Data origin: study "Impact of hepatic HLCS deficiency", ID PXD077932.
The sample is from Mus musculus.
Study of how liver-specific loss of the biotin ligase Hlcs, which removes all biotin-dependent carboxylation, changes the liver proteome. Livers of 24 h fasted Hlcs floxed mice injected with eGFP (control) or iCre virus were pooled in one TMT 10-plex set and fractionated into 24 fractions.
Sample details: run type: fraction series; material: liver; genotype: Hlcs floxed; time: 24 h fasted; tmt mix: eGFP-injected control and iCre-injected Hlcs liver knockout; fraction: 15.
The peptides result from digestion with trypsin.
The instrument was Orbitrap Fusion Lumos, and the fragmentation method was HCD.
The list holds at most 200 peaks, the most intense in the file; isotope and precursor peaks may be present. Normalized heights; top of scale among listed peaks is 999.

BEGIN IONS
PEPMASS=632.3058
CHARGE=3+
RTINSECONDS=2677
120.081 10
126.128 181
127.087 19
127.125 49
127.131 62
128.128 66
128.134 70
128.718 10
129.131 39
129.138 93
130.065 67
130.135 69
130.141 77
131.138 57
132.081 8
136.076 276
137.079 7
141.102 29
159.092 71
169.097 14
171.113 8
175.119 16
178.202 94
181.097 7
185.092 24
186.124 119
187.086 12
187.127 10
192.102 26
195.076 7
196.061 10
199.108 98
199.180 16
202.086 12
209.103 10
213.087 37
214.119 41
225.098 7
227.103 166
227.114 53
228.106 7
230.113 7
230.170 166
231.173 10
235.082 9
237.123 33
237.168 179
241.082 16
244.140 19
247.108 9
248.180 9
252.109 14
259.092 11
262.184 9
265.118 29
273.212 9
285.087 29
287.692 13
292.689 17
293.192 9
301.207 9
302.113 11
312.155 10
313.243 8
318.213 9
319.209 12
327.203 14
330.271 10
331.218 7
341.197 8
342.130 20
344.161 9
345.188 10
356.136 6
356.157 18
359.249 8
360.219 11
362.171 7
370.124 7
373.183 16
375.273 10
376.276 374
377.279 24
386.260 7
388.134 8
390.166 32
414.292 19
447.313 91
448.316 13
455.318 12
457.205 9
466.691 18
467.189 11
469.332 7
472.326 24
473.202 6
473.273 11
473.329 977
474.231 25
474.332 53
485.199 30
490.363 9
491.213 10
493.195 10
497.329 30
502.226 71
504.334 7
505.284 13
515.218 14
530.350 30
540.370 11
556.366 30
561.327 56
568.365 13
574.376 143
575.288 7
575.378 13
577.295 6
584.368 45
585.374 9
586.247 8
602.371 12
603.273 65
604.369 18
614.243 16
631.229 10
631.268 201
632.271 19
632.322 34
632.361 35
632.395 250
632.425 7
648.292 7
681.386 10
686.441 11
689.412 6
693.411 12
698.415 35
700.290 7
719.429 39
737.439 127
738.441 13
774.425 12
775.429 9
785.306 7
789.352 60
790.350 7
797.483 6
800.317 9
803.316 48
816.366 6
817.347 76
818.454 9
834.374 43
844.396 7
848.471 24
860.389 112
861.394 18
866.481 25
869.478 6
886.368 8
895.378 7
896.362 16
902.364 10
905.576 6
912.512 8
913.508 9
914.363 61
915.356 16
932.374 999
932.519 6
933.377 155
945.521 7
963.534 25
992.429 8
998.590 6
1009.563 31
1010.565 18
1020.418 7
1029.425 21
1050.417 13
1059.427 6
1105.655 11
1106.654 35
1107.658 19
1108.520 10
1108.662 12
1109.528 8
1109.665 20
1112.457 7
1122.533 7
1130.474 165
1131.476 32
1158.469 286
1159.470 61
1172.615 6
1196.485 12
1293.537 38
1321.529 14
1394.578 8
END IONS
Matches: {"SREEEWDPEYTPK[TMT6plex]": 0.99}
Error: +0.4 ppm; Explained intensity: 71%; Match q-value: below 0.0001; Organism: Mus musculus; Measured neutral mass: 1893.896 Da
Ion assignments: reporter 126.128, reporter 127.125, reporter 127.131, reporter 128.128, reporter 128.134, reporter 129.131, reporter 129.138, reporter 130.135, reporter 130.141, reporter 131.138, immonium Y 136.076, immonium Y 13C 137.079, immonium W 159.092, internal TP-CO 171.113, internal TP-H2O 181.097, internal DP-CO 185.092, internal TP 199.108, internal DP 213.087, internal PE 227.103, b2-NH3 227.114, internal PE 13C 228.106, tag ion 230.170, tag ion 13C 231.173, internal YT-CO 237.123, y2++ 237.168, internal EE-H2O 241.082, b2 244.140, internal YT-H2O 247.108, internal EE 259.092, internal YT 265.118, y3++ 287.692, internal WD 302.113, internal DPE 342.130, internal YTP-H2O 344.161, a3 345.188, b3-NH3 356.157, y1-NH3 359.249, y4-H2O++ 360.219, internal YTP 362.171, internal EEE-H2O 370.124, b3 373.183, y1 376.276, y1 13C 377.279, internal EEE 388.134, internal PEY 390.166, y2-H2O 455.318, b7++ 466.691, b7++ 13C 467.189, y2 473.329, a4 474.231, y2 13C 474.332, b4-NH3 485.199, internal PEYT 491.213, b4 502.226, b8++ 515.218, y3-H2O 556.366, y3 574.376, y3 13C 575.378, b5-NH3 614.243, y4-H2O 719.429, y4 737.439, y4 13C 738.441, a6 789.352, a6 13C 790.350, b6-NH3 800.317, b6 817.347, y5-H2O 848.471, y5 866.481, b7-H2O 914.363, b7 932.374, b7 13C 933.377, y6-H2O 945.521, y6 963.534, b8 1029.425, a9 1130.474, a9 13C 1131.476, b9 1158.469, b9 13C 1159.470, a10 1293.537, b10 1321.529